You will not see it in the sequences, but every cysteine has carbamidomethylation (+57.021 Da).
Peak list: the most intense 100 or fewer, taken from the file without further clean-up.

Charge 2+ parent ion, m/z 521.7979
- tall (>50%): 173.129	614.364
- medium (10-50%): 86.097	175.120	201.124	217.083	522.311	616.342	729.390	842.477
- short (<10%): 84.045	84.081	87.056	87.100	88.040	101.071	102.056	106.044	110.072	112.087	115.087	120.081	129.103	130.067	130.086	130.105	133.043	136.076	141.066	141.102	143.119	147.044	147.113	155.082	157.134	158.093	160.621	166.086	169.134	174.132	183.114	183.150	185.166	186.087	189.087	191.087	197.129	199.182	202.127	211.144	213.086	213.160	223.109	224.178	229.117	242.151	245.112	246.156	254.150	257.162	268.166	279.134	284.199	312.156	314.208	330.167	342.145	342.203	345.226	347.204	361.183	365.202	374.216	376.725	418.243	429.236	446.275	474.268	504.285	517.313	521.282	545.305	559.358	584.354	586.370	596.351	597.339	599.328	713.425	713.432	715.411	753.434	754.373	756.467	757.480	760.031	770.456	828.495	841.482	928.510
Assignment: SLLDPVATAR [almost certain, 99%]
Modifications: none; Calculated mass: 1041.5819 Da; Precursor mass error: -0.6 ppm; Explained intensity: 66%; From protein: Transcriptional regulatory protein DevR (DosR) (devR3, A0ABY3Z3P4); Residues: 134-143
Matched peaks:
- 614.364: y6
- 173.129: a2
- 86.097: imm L/I
- 201.124: b2
- 729.390: y7
- 842.477: y8
- 175.120: y1
- 418.243: y4
- 169.134: int PV-CO
- 517.313: y5
- 229.117: int LD
- 202.127: b2 isotope
- 174.132: a2 isotope
- 183.114: b2-H2O
- 597.339: y6-NH3
- 197.129: int PV
- 429.236: b4
- 347.204: y3
- 268.166: int PVA
- 596.351: y6-H2O
- 314.208: b3
- 87.100: imm L/I isotope
- 158.093: y1-NH3
- 112.087: imm R-NH3
- 312.156: int DPV
- 213.086: int DP
- 246.156: y2
- 88.040: imm D
- 342.203: int LLD
- 365.202: y7^2

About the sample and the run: Source organism: Streptomyces rimosus subsp. rimosus. Conditions of this sample: material: cells. Enzyme: trypsin. Run on Q Exactive HF. The software merged each recognised isotope cluster into one peak at charge 1.